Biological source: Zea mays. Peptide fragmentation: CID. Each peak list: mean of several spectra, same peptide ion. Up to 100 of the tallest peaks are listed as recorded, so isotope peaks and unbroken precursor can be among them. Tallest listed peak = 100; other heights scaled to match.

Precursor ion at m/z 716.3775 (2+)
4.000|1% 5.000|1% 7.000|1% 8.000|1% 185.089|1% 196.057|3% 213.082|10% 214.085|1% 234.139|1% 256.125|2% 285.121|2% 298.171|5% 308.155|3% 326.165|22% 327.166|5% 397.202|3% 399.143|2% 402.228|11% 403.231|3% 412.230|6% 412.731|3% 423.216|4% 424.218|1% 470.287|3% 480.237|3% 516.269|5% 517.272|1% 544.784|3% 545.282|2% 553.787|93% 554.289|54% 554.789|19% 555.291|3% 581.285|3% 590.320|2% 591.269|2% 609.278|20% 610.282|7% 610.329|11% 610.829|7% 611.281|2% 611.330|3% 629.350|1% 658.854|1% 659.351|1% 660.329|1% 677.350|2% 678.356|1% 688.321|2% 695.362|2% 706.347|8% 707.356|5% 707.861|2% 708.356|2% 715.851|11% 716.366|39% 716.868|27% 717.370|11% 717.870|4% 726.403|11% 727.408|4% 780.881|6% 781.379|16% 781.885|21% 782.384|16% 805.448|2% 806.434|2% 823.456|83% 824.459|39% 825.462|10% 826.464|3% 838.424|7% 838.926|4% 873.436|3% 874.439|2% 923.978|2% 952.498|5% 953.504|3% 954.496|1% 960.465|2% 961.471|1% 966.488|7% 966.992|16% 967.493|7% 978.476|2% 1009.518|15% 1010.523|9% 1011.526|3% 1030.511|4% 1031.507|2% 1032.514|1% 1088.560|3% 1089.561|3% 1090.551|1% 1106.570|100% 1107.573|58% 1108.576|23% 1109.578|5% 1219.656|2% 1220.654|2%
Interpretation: DPIPGEPPLNPASK, secure, 99%
Calculated monoisotopic mass: 1430.7405 Da; Bonds covered: 11 of 13
Peaks accounted for: y11 = 1106.57, y11²⁺ = 553.79, y8 = 823.46, y11 isotope = 1107.57, y11²⁺ isotope = 554.29, precursor²⁺ = 716.37, y8 isotope = 824.46, precursor²⁺ isotope = 716.87, y11 2nd isotope = 1108.58, b3 = 326.17, b6 = 609.28, y11²⁺ 2nd isotope = 554.79, y10 = 1009.52, y7 = 726.40, precursor²⁺ 2nd isotope = 717.37, y12²⁺ = 610.33, y4 = 402.23, y8 2nd isotope = 825.46, b2 = 213.08, y10 isotope = 1010.52, y12²⁺ isotope = 610.83, b6 isotope = 610.28, y8²⁺ = 412.23, y9 = 952.50, a3 = 298.17, y5 = 516.27, y11 3rd isotope = 1109.58, b3 isotope = 327.17, precursor²⁺ 3rd isotope = 717.87, b4 = 423.22, b10 = 1030.51, y7 isotope = 727.41, a6 = 581.29, y11²⁺ 3rd isotope = 555.29, y11-NH3 = 1089.56, y8²⁺ isotope = 412.73, y11-H2O = 1088.56, y12²⁺ 2nd isotope = 611.33, internal IPGE = 397.20, y11-H2O²⁺ = 544.78, b5 = 480.24, b3-H2O = 308.16, y9 isotope = 953.50, y4 isotope = 403.23, y10 2nd isotope = 1011.53, y8 3rd isotope = 826.46, y12 = 1219.66, y11-H2O²⁺ isotope = 545.28, b10 isotope = 1031.51, y8-NH3 = 806.43, b7-H2O = 688.32, internal PPLNPA = 590.32, internal PAS = 256.13, b6-H2O = 591.27, y8-H2O = 805.45, y12 isotope = 1220.65, b6 2nd isotope = 611.28, y6 = 629.35, b2 isotope = 214.09, b10 2nd isotope = 1032.51, y11-NH3 isotope = 1090.55, y5 isotope = 517.27, a2 = 185.09, b4 isotope = 424.22, y13²⁺ isotope = 659.35, y13²⁺ = 658.85, y2 = 234.14, y9 2nd isotope = 954.50